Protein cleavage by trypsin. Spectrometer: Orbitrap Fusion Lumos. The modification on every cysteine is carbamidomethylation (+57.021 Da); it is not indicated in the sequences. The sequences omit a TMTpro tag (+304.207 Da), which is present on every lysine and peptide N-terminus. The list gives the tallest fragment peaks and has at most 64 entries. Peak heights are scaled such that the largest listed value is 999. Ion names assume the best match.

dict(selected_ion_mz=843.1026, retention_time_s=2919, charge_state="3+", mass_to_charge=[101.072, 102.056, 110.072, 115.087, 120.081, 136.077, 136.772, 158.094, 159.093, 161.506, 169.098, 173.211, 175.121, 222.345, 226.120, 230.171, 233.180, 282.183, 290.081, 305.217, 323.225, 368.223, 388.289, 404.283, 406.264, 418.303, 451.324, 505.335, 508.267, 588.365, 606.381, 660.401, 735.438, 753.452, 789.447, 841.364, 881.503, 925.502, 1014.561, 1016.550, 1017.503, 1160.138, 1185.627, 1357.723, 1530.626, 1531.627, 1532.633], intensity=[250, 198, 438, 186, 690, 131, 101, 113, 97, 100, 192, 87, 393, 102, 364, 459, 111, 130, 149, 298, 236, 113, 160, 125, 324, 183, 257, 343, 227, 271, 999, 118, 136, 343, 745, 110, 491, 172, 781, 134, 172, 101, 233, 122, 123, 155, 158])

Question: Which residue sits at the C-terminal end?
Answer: That is arginine (R).

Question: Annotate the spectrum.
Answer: y1 (175.12), y3 (508.27), y6 (789.45), y8 (1014.56), y10 (1185.63), y12 (1357.72), b1 (406.26), b2 (505.34), b3 (606.38), b4 (753.45), y1-NH3 (158.09), b4-H2O (735.44), int(PA) (169.10), int(PQ) (226.12), int(PAI) (282.18), int(CE) (290.08), imm. Q (101.07), imm. E (102.06), imm. F (120.08), imm. W (159.09), whole tag (305.22)

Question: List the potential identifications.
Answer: TVTFQCEATGNPQPAIFWR
Confidence in the match: near certain, 99%

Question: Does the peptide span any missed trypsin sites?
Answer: No missed sites.

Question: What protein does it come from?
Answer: Roundabout homolog 1 (Robo1, O89026), residues 328 to 346.

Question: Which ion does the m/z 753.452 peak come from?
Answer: m/z 753.452 = b4; the first 4 residues (TVTF), charge 1+.

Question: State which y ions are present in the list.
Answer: y1, y3, y6, y8, y10 and y12.